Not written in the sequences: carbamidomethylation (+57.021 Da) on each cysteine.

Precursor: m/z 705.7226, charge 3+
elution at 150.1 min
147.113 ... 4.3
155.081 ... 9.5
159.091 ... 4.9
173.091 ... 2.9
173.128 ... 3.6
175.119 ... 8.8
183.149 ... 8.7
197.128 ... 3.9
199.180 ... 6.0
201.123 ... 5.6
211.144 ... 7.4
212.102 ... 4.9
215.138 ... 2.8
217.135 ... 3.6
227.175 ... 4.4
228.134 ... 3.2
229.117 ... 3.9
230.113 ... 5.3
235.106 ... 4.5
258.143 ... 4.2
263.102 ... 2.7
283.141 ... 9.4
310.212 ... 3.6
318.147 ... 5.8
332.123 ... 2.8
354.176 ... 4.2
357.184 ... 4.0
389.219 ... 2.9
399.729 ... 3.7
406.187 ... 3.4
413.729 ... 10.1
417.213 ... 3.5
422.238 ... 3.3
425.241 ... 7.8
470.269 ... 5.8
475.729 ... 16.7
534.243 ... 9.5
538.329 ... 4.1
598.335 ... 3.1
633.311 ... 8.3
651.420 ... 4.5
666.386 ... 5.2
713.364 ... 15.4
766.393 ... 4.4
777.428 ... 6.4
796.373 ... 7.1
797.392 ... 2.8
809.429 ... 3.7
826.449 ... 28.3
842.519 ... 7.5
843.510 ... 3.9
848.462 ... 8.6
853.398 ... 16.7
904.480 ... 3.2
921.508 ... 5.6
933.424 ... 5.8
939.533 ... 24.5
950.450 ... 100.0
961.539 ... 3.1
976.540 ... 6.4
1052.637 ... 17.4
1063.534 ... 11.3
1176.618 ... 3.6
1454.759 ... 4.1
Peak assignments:
mz,ion
175.119,y1 +R
406.187,y3 +AC
534.243,y4 +Q
633.311,y5 +V
796.373,y6 +Y
853.398,y7 +G
950.450,y8 +P
475.729,y8²⁺
1063.534,y9 +L
1176.618,y10 +I
598.335,b5
713.364,b6 +D
357.184,b6²⁺
826.449,b7 +I
413.729,b7²⁺
939.533,b8 +L
470.269,b8²⁺
933.424,y8-NH3
809.429,b7-NH3
155.081,int. PG
183.149,int. PL-CO
199.180,int. IL-CO
201.123,int. DI-CO
211.144,int. PL
227.175,int. IL
228.134,int. VQ
229.117,int. DI
310.212,int. PLV
318.147,int. PGY
417.213,int. PGYV
425.241,int. PLVD
Sequences that fit:
1) CKPLVDILILPGYVQACR | confident, 99%
Modifications: only the fixed ones | Theoretical neutral mass: 2114.1380 Da | Matched intensity: 69% | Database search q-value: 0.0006

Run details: Sample origin: Mus musculus. Conditions of this sample: genotype: wild type. The protease here was trypsin. Mass spectrometer Q Exactive Plus, fragmentation HCD.